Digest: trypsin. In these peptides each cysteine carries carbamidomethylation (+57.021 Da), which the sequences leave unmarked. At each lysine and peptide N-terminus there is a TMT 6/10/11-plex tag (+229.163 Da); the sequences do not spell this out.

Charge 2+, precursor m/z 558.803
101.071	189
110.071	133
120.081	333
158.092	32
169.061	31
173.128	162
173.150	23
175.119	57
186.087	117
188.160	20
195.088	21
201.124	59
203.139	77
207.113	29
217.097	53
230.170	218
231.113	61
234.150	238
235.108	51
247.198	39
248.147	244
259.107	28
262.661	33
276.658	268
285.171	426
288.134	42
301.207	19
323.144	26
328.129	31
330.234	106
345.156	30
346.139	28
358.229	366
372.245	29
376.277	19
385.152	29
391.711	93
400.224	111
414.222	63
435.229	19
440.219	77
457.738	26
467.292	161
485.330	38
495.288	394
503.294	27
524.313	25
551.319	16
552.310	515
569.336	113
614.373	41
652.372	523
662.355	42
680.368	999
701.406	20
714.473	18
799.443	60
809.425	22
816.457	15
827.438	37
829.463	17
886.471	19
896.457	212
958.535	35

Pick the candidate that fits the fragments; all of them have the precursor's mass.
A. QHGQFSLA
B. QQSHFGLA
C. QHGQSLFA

Answer: A, QHGQFSLA.

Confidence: 0.98
Ion assignments: 203.139 is y2; 358.229 is b1; 495.288 is b2; 552.310 is b3; 680.368 is b4; 827.438 is b5; 414.222 is b5++; 457.738 is b6++; 662.355 is b4-H2O; 809.425 is b5-H2O; 896.457 is b6-H2O; 330.234 is a1; 467.292 is a2; 524.313 is a3; 652.372 is a4; 799.443 is a5; 158.092 is internal GQ-CO; 173.128 is internal SL-CO; 186.087 is internal GQ; 195.088 is internal HG; 201.124 is internal SL; 207.113 is internal FS-CO; 217.097 is internal FS-H2O; 235.108 is internal FS; 323.144 is internal HGQ; 101.071 is Q immonium; 110.071 is H immonium; 120.081 is F immonium; 230.170 is tag ion